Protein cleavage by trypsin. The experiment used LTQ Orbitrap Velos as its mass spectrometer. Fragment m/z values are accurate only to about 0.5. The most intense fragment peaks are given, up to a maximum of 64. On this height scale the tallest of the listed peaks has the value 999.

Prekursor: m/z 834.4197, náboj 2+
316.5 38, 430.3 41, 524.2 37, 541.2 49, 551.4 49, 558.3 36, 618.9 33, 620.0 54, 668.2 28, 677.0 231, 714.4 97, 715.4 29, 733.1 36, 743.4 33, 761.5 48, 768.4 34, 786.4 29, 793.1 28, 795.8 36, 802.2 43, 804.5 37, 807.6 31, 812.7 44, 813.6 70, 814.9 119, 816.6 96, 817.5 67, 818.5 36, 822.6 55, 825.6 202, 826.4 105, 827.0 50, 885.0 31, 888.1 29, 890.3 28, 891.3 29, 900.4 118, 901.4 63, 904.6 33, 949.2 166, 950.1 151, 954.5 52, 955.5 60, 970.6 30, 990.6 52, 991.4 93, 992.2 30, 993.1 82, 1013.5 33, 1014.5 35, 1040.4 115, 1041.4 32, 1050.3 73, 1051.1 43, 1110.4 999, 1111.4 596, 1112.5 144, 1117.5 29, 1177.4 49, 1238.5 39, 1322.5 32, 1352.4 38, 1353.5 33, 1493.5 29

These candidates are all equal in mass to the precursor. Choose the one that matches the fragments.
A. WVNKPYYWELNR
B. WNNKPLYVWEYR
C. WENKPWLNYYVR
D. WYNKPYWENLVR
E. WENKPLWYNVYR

E
Matches among the b and y ions: 1 for A, 1 for B, 13 for C, 2 for D and 16 for E.

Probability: 0.99
Assigned peaks: 551.4: y4, 714.4: y5, 900.4: y6, 1013.5: y7, 1110.4: y8, 1238.5: y9, 620.0: y9^2, 677.0: y10^2, 430.3: b3, 558.3: b4, 768.4: b6, 954.5: b7, 1117.5: b8, 1493.5: b11, 541.2: b4-NH3, 825.6: prec-H2O^2, 715.4: y5 13C, 901.4: y6 13C, 1111.4: y8 13C